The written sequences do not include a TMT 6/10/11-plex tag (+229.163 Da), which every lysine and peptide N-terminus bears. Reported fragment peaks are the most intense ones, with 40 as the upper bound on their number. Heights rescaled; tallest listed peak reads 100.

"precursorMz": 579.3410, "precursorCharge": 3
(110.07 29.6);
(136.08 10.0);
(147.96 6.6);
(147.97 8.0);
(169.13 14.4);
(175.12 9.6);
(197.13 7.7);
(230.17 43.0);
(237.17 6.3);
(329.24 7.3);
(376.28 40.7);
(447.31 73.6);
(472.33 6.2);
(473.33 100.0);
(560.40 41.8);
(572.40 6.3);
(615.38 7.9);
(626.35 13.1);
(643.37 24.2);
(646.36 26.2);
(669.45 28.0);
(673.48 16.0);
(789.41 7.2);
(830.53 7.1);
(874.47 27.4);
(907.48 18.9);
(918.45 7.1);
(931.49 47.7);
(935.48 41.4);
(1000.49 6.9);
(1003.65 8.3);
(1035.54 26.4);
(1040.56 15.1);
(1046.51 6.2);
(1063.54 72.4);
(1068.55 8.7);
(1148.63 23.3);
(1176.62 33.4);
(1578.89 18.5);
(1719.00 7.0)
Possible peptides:
* RQEYEQLIAK (0.99)
Formula: C72[13C]8H132N18[15N]2O22; Precursor mass error: -1.3 ppm; Bonds covered: 6 of 9; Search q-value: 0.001; From protein: Keratin, type I cytoskeletal 9 (KRT9, P35527); Residues: 327-336; Organism: Homo sapiens; Order not fixed by the main ion series: R1-E3, Y4-E5
Ions assigned:
(110.07 29.6) "?";
(136.08 10.0) "imm Y";
(147.96 6.6) "?";
(147.97 8.0) "?";
(169.13 14.4) "?";
(175.12 9.6) "?";
(197.13 7.7) "?";
(230.17 43.0) "intact tag";
(237.17 6.3) "?";
(329.24 7.3) "?";
(376.28 40.7) "y1";
(447.31 73.6) "y2";
(472.33 6.2) "?";
(473.33 100.0) "?";
(560.40 41.8) "y3";
(572.40 6.3) "?";
(615.38 7.9) "a3";
(626.35 13.1) "b3-NH3";
(643.37 24.2) "b3";
(646.36 26.2) "?";
(669.45 28.0) "?";
(673.48 16.0) "y4";
(789.41 7.2) "b4-NH3";
(830.53 7.1) "?";
(874.47 27.4) "?";
(907.48 18.9) "a5";
(918.45 7.1) "b5-NH3";
(931.49 47.7) "?";
(935.48 41.4) "b5";
(1000.49 6.9) "?";
(1003.65 8.3) "?";
(1035.54 26.4) "a6";
(1040.56 15.1) "?";
(1046.51 6.2) "b6-NH3";
(1063.54 72.4) "b6";
(1068.55 8.7) "?";
(1148.63 23.3) "a7";
(1176.62 33.4) "b7";
(1578.89 18.5) "?";
(1719.00 7.0) "?"

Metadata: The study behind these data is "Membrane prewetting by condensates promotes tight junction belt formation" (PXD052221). The sample derives from Canis lupus familiaris. Sample details: strain: MDCK-II. Cleaved with trypsin. For these measurements the instrument was Orbitrap Fusion Lumos.